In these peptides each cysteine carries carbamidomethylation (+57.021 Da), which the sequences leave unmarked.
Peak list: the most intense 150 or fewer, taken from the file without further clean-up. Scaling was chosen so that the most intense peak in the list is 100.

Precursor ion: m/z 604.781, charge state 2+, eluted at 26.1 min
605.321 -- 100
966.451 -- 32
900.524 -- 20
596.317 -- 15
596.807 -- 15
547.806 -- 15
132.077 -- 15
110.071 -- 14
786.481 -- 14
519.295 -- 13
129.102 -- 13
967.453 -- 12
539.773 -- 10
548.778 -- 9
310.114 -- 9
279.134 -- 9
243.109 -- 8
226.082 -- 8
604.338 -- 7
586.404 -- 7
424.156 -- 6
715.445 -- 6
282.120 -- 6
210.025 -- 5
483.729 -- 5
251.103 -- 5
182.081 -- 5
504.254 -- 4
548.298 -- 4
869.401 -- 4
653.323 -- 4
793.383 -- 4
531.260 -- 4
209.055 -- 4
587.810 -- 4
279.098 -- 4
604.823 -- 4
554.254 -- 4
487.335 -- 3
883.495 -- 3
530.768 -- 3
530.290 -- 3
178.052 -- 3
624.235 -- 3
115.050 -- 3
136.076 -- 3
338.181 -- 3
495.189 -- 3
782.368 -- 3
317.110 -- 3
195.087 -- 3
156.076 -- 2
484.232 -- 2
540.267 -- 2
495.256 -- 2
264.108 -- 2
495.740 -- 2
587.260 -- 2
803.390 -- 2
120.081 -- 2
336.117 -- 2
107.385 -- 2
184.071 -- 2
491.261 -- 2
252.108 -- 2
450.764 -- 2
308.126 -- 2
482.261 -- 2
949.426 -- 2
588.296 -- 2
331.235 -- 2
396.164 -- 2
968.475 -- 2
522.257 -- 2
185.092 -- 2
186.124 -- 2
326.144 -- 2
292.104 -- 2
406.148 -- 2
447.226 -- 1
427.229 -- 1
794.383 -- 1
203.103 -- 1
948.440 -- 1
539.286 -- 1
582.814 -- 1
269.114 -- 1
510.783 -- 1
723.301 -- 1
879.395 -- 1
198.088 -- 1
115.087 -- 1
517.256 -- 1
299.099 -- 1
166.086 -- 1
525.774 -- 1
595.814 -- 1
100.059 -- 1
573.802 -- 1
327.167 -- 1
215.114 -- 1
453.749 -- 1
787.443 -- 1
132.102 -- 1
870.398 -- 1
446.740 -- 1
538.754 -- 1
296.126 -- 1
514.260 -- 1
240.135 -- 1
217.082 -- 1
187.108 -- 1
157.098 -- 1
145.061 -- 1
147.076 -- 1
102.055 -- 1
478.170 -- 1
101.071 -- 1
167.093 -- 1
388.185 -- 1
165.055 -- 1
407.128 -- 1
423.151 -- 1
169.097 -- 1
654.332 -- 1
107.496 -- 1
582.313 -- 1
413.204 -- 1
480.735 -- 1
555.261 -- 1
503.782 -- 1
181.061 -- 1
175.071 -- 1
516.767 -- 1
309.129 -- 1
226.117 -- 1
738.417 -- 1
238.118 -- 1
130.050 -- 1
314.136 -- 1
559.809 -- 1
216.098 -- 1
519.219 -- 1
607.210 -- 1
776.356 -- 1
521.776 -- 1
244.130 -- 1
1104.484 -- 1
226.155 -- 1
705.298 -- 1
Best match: NQPSEVTDRY (very strong, 99%)
Formula: C50H77N15O20; Monoisotopic mass: 1207.5469 Da; Matched intensity: 18%; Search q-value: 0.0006; Protein: CaM kinase-like vesicle-associated protein (CAMKV, Q8NCB2); Protein's organism: Homo sapiens; Measured neutral mass: 1207.547 Da; Residues the ladder does not order: N1-Q2, T7-D8
Identified fragments:
* 101.071 = Q immonium
* 102.055 = E immonium
* 136.076 = Y immonium
* 182.081 = y1
* 215.114 = a2
* 226.082 = b2-17
* 243.109 = b2
* 314.136 = internal PSE
* 327.167 = y5^2+
* 338.181 = y2
* 413.204 = internal PSEV
* 483.729 = y8^2+
* 484.232 = y8^2+ isotope
* 538.754 = y9-18^2+
* 554.254 = y4
* 555.261 = y4 isotope
* 653.323 = y5
* 654.332 = y5 isotope
* 782.368 = y6
* 869.401 = y7
* 870.398 = y7 isotope
* 948.440 = y8-18
* 949.426 = y8-17
* 966.451 = y8
* 967.453 = y8 isotope

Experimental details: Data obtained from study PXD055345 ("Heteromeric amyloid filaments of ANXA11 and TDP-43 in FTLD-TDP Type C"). Source organism: Homo sapiens. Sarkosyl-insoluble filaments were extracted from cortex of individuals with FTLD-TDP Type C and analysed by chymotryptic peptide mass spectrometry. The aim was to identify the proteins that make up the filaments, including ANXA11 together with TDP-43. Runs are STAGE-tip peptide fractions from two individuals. Sample conditions: material: prefrontal cortex, sarkosyl-insoluble filament extract; clinical group: FTLD-TDP type C; extract: sarkosyl-insoluble, chymotrypsin digest; fraction: 1. Proteins were subjected to digestion with chymotrypsin. Fragmentation was carried out by HCD, with Q Exactive Plus as the instrument.